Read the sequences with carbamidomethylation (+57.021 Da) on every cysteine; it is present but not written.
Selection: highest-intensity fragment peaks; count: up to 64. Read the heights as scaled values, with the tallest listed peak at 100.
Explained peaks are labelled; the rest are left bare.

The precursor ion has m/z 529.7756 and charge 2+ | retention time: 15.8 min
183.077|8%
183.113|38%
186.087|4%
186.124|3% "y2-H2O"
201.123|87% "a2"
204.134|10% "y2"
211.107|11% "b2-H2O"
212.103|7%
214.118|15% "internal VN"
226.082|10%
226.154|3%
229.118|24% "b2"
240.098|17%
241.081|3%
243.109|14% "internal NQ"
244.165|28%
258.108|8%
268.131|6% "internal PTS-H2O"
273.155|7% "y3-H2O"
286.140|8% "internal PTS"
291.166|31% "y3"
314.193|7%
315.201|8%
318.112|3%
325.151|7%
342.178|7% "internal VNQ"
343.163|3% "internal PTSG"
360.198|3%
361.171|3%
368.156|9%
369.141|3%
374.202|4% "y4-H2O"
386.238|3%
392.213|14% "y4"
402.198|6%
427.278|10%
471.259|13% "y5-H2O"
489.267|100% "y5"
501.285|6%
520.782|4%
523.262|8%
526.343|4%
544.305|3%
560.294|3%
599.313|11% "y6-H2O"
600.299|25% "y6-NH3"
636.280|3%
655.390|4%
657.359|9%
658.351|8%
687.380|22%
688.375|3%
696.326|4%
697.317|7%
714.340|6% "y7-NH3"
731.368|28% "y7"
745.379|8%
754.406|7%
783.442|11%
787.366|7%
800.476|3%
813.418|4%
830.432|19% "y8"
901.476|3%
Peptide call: EVVNQPTSGK
ID confidence: 99%
PTMs: none
Formula: C44H75N13O17
Calculated mass: 1057.5404 Da
Error: -3.5 ppm
Intensity explained: 58%
Backbone bonds with an ion: 6 of 9
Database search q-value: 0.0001
Protein match: Methyltransferase type 11 domain-containing protein (LMXM_26_2000, E9AYI0)
Observed mass: 1057.537 Da

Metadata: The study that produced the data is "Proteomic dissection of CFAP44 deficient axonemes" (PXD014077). Taxon: Leishmania mexicana MHOM/GT/2001/U1103. Recorded for this sample: strain: MHOM/GT/2001/U1103 Cas9 T7; material: flagellar skeletons (axonemes) of promastigotes; genotype: parental (Cas9 T7); extract: detergent- and salt-insoluble flagellar skeleton fraction. Cleaved with trypsin. Acquisition details: instrument Q Exactive, fragmentation HCD.